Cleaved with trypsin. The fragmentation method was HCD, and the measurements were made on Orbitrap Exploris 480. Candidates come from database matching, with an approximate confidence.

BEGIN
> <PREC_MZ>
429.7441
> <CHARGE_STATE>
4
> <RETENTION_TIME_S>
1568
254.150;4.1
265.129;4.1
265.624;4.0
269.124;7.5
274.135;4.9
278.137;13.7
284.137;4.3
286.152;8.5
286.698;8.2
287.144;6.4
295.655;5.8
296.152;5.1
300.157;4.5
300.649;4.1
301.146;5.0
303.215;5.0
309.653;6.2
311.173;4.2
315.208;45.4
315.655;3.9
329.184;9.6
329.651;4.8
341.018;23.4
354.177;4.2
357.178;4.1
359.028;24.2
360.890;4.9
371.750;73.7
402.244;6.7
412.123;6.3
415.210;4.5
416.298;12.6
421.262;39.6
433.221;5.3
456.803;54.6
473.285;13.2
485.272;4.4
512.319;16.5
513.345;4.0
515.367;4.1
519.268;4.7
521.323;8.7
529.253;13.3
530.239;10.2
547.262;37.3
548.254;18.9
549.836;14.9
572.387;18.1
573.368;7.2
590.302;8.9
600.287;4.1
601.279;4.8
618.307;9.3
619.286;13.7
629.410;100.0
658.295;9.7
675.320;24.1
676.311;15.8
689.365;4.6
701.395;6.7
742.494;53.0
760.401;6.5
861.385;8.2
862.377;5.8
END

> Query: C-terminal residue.
Arginine, R.

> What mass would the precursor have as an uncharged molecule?
With 1.00728 as the proton mass, (m/z − 1.00728) × 4 = 1714.947 Da.

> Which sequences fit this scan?
1) ERFNAGEGIIGGVLKR | 99%

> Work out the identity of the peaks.
ion	m/z
b(4)-H2O²⁺	265.129
b(4)-NH3²⁺	265.624
b(2)-NH3	269.124
b(4)²⁺	274.135
b(2)	286.152
y(5)²⁺	286.698
internal EGI	300.157
b(5)-H2O²⁺	300.649
y(2)	303.215
b(5)²⁺	309.653
y(6)²⁺	315.208
b(6)-NH3²⁺	329.651
internal GEGI	357.178
y(7)²⁺	371.750
b(3)-H2O	415.210
y(3)	416.298
b(3)	433.221
y(9)²⁺	456.803
y(10)-H2O²⁺	512.319
y(4)	515.367
a(4)	519.268
y(10)²⁺	521.323
b(4)-H2O	529.253
b(4)-NH3	530.239
b(4)	547.262
y(11)²⁺	549.836
y(5)	572.387
b(5)-H2O	600.287
b(5)-NH3	601.279
y(6)	629.410
b(6)-NH3	658.295
b(6)	675.320
y(7)	742.494
b(8)	861.385
Probably mixed in: SAAAALVEVAVQR, charge 3, m/z 428.91; its peaks: y(3) 402.244, y(4) 473.285, b(6) 485.272, y(6) 701.395